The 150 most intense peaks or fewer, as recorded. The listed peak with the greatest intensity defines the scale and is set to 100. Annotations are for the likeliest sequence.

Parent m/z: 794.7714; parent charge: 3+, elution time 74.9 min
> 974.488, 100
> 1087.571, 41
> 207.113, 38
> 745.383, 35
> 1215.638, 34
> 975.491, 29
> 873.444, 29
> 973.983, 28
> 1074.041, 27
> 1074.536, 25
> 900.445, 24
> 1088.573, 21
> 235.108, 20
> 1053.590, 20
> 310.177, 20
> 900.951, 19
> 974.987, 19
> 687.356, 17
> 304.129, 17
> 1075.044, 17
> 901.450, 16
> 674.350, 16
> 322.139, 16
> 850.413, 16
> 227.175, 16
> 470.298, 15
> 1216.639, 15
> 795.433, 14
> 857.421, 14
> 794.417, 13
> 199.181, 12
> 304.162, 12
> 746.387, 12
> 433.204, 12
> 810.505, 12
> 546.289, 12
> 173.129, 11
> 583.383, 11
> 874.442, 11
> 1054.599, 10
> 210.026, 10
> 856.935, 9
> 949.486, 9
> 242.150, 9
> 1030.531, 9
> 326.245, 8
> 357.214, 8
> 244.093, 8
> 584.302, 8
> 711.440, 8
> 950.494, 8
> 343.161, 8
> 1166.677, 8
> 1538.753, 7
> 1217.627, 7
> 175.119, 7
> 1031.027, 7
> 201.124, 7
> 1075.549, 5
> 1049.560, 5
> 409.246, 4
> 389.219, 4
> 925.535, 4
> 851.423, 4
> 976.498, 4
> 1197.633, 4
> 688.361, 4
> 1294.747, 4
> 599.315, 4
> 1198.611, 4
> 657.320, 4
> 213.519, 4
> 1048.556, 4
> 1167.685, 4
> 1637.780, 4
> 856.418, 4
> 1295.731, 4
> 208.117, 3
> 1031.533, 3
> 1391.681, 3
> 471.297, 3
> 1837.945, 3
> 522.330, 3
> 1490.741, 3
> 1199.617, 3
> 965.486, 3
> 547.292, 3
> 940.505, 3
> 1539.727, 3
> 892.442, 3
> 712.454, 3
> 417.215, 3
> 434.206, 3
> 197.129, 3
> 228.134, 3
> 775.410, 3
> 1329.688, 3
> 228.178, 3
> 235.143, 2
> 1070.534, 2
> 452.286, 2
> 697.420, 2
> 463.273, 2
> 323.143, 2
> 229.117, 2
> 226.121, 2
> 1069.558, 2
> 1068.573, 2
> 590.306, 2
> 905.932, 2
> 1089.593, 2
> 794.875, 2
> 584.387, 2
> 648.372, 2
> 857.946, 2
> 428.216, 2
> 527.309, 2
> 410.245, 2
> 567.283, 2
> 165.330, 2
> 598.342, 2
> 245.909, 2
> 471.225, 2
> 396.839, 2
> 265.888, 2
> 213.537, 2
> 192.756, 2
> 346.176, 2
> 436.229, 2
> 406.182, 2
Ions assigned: 175.119: y1 +R, 304.162: y2 +E, 433.204: y3 +E, 546.289: y4 +L, 674.350: y5 +Q, 745.383: y6 +A, 873.444: y7 +Q, 974.488: y8 +T, 1087.571: y9 +L, 1215.638: y10 +Q, 229.117: b2 +LD, 357.214: b3 +K, 470.298: b4 +I, 583.383: b5 +I, 711.440: b7 +GA, 810.505: b8 +V, 925.535: b9 +D, 463.273: b9 2+, 1053.590: b10 +Q, 527.309: b10 2+, 1166.677: b11 +I, 1294.747: b12 +Q, 657.320: y5-NH3, 856.418: y7-NH3, 428.216: y7-H2O 2+, 1069.558: y9-H2O, 1070.534: y9-NH3, 1197.633: y10-H2O, 1198.611: y10-NH3, 599.315: y10-H2O 2+, 1068.573: y19-NH3 2+, 452.286: b4-H2O, 201.124: a2, 199.181: internal-II-CO, 227.175: internal-II, 228.134: internal-GAV, 242.150: internal-QI, 244.093: internal-DQ, 343.161: internal-VDQ, 228.178: internal-II M+1, 434.206: y3 M+1, 471.297: b4 M+1, 547.292: y4 M+1, 584.387: b5 M+1, 746.387: y6 M+1, 857.421: y7-NH3 M+1, 874.442: y7 M+1, 975.491: y8 M+1, 976.498: y8 M+2, 1054.599: b10 M+1, 1088.573: y9 M+1, 1167.685: b11 M+1, 1199.617: y10-NH3 M+1, 1216.639: y10 M+1
Match: LDKIIGAVDQIQLTQAQLEER at M+1
Assignment confidence: fairly high
PTMs: none | Theoretical neutral mass: 2380.2962 Da | Intensity explained: 52% | Cleavages seen: 18 of 20 | Taxon: Homo sapiens | Measured neutral mass: 2381.292 Da (M+1 peak) | Order not shown by the fragments: L1-D2, G6-A7

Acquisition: Organism of origin: Homo sapiens. Conditions of this sample: material: lung tissue; clinical group: adjacent non-malignant lung tissue; method: nanoLC-MS/MS, Q Exactive Plus, data-dependent, label-free. Peptides were fragmented with HCD.